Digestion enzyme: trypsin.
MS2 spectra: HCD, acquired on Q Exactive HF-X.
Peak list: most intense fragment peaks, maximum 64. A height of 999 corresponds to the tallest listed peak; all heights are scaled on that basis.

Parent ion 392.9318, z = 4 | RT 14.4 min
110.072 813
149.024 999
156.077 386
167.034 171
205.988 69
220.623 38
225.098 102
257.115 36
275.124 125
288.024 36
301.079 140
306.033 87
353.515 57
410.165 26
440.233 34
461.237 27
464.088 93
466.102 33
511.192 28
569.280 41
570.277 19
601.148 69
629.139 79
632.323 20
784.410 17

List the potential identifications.
SHGNDHHSKEHQR
Est. probability: 0.99

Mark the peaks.
imm H (110.07) | y3^2 (220.62) | b2 (225.10) | y8^3 (353.52) | y3 (440.23) | y7^2 (461.24) | b5 (511.19) | y4 (569.28) | y6 (784.41)

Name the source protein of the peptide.
AF4/FMR2 family member 4 (Aff4, Q9ESC8), residues 192 to 204.

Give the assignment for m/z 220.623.
The ion y3^2 gives the peak at m/z 220.623; it corresponds to the last 3 residues (HQR), charge 2+.

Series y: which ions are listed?
y3, y4, y6, y7 and y8.

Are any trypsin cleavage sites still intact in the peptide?
1 (after K9).